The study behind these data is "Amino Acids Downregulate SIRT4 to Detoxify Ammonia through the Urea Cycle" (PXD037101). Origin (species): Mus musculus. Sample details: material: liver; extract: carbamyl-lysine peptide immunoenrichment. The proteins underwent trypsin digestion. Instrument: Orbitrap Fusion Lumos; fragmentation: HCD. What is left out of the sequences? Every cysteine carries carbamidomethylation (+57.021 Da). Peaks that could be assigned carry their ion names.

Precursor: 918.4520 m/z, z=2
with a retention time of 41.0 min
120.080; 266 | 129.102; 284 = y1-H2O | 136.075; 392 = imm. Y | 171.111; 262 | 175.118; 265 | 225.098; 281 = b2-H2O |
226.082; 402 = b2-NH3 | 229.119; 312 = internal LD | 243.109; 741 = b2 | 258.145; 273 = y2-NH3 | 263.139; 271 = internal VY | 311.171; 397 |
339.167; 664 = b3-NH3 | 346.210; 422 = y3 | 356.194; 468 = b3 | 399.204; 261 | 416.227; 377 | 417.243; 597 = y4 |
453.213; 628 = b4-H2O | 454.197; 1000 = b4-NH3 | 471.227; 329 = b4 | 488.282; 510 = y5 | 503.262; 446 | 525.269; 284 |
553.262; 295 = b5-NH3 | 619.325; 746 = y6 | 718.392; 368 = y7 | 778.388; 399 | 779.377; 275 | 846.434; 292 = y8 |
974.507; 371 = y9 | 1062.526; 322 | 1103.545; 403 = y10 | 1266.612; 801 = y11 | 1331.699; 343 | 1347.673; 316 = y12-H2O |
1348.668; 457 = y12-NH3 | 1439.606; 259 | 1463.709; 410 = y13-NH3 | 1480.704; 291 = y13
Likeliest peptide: QNLDVYEQQVMAAAQK (99%)
Formula: C78H126N22O27S
Calculated monoisotopic mass: 1834.8883 Da
Precursor mass error: +0.6 ppm
Explained intensity: 75%
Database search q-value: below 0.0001
Taxon: Mus musculus
Neutral mass: 1834.889 Da